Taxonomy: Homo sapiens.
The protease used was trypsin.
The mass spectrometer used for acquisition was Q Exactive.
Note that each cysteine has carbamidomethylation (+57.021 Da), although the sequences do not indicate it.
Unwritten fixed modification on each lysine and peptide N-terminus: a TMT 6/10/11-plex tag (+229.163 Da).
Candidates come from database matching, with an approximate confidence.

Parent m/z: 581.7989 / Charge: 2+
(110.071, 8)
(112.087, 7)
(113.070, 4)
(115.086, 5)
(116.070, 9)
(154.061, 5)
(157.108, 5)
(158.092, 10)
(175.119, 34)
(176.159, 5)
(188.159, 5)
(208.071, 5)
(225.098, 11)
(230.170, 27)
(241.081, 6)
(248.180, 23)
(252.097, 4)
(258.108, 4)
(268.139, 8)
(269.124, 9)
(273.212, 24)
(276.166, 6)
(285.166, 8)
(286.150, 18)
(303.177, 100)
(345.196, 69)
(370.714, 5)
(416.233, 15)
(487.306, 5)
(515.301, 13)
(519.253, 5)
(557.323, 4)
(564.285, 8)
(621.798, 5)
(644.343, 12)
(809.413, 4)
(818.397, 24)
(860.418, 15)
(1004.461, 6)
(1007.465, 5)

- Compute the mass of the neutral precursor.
  Using (m/z − 1.00728) × 2, the mass is 1161.583 Da.

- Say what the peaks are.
  112.087 (imm(R-NH3)) | 157.108 (y1-H2O) | 158.092 (y1-NH3) | 175.119 (y1) | 230.170 (tag ion) | 285.166 (y2-H2O) | 286.150 (y2-NH3) | 303.177 (y2) | 345.196 (b1) | 416.233 (b2) | 487.306 (a3) | 515.301 (b3) | 519.253 (y4) | 644.343 (b4) | 818.397 (y7) | 860.418 (b6)

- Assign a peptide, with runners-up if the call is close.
    N[Deamidated]AVETDQR (very strong, 99%)

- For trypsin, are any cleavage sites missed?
  No.